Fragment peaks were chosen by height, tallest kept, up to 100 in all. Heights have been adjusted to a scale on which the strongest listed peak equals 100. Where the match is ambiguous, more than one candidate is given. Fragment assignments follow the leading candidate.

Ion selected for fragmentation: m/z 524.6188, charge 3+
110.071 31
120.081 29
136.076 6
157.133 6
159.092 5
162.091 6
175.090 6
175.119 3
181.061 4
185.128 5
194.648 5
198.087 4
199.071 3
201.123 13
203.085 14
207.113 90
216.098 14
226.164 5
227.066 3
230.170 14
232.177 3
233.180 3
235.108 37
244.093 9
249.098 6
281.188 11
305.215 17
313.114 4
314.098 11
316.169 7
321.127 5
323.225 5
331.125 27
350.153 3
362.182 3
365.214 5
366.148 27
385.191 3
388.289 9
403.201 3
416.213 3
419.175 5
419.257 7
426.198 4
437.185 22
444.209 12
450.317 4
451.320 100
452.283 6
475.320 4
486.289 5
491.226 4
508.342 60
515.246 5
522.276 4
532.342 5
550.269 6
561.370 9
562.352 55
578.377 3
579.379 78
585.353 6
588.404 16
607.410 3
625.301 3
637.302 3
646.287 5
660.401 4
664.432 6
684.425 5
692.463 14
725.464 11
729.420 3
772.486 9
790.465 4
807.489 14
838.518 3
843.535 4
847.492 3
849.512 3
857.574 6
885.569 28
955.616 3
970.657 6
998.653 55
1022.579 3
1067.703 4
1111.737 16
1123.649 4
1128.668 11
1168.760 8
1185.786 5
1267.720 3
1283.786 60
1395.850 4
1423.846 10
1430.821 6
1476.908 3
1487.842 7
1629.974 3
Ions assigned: y1 +K[TMTpro] (451.320), y1^2+ (226.164), y2 +Q (579.379), y3 +I (692.463), y4 +D (807.489), y6 +SQ (1022.579), b2 +SF (235.108), b3 +M (366.148), b4 +A (437.185), b5 +L (550.269), b6 +S (637.302), y2-18 (561.370), y2-17 (562.352), y4-17 (790.465), b4-18 (419.175), a2 (207.113), a5 (522.276), internal AL-28 (157.133), internal MA-28 (175.090), internal AL (185.128), internal SQ-18 (198.087), internal LS (201.123), internal MA (203.085), internal SQ (216.098), internal QD (244.093), internal SQD-18 (313.114), internal MAL (316.169), internal SQD (331.125), internal FMA (350.153), internal MALS (403.201), internal LSQD (444.209), imm(F) (120.081), tag ion (305.215)
Putative peptide: SFMALSQDIQK[TMTpro]
How sure: confident, 99%
PTMs: a TMTpro tag on K11 | Molecular formula: C63[13C]7H115N15[15N]2O21S | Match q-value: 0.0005 | Measured neutral mass: 1570.835 Da | Stretches of unproven order: S1-F2

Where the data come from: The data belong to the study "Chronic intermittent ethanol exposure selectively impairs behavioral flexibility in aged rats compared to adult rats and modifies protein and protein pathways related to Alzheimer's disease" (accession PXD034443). The sample originates from Rattus norvegicus. Sample conditions: material: hippocampus; time: young adult (8 weeks old at start); tmt mix: ethanol gavage and water gavage rats; fraction: 1. Proteolytic enzyme: trypsin. Tandem mass spectra were obtained on Q Exactive HF.